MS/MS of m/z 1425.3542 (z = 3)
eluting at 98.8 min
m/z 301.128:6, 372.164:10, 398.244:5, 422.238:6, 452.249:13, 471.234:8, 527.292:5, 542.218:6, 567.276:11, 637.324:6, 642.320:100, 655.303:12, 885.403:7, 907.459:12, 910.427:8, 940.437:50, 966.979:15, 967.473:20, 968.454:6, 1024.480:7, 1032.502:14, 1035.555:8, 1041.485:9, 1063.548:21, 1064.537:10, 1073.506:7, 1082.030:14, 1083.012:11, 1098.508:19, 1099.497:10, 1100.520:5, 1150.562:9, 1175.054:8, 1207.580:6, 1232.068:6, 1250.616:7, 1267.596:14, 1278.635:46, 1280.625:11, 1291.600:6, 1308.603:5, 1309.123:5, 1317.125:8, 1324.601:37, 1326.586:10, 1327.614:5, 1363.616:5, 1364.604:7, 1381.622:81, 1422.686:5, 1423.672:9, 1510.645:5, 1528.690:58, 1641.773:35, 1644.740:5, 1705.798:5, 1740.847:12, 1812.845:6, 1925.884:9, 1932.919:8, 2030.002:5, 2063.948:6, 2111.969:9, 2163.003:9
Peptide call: RLQEDPPAGVSGAPSENNIMVWNAVIFGPEGTPFEDGTFK
Estimated probability: 99%
Could also be: none close
Mods: none; Elemental formula: C191H285N49O61S; Error: -0.4 ppm; Intensity explained: 81%; Measured neutral mass: 4273.041 Da; Order not fixed by the main ion series: R1-Q3, P6-A8, G9-V10, G12-A13, P14-N17, P29-E30, P33-E35, G37-K40
Ions assigned:
m/z 301.128:6 [int WN], 372.164:10 [int WNA], 398.244:5 [b3], 422.238:6 [int PPAGV], 452.249:13 [y4], 471.234:8 [int VWNA], 527.292:5 [b4], 542.218:6 [int PSENN], 567.276:11 [y5], 637.324:6 [?], 642.320:100 [b5], 655.303:12 [int PSENNI], 885.403:7 [?], 907.459:12 [b8], 910.427:8 [b18^2], 940.437:50 [y8], 966.979:15 [b19^2], 967.473:20 [b19^2 isotope], 968.454:6 [?], 1024.480:7 [?], 1032.502:14 [b20^2], 1035.555:8 [a10], 1041.485:9 [y9], 1063.548:21 [b10], 1064.537:10 [?], 1073.506:7 [b21-17^2], 1082.030:14 [b21^2], 1083.012:11 [?], 1098.508:19 [y10], 1099.497:10 [?], 1100.520:5 [?], 1150.562:9 [b11], 1175.054:8 [b22^2], 1207.580:6 [?], 1232.068:6 [b23^2], 1250.616:7 [?], 1267.596:14 [b24^2], 1278.635:46 [b13], 1280.625:11 [?], 1291.600:6 [?], 1308.603:5 [?], 1309.123:5 [?], 1317.125:8 [b25^2], 1324.601:37 [y12], 1326.586:10 [?], 1327.614:5 [?], 1363.616:5 [y13-18], 1364.604:7 [y13-17], 1381.622:81 [y13], 1422.686:5 [?], 1423.672:9 [?], 1510.645:5 [?], 1528.690:58 [y14], 1641.773:35 [y15], 1644.740:5 [?], 1705.798:5 [b17], 1740.847:12 [y16], 1812.845:6 [?], 1925.884:9 [?], 1932.919:8 [b19], 2030.002:5 [?], 2063.948:6 [b20], 2111.969:9 [y19], 2163.003:9 [?]

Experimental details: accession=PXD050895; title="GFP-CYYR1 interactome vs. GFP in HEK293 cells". The sample material stems from Homo sapiens. Experimental condition: strain: HEK293; material: cell lysate; extract: GFP-Trap affinity pull-down. The proteins were cleaved with trypsin. These are HCD spectra acquired on Q Exactive HF-X.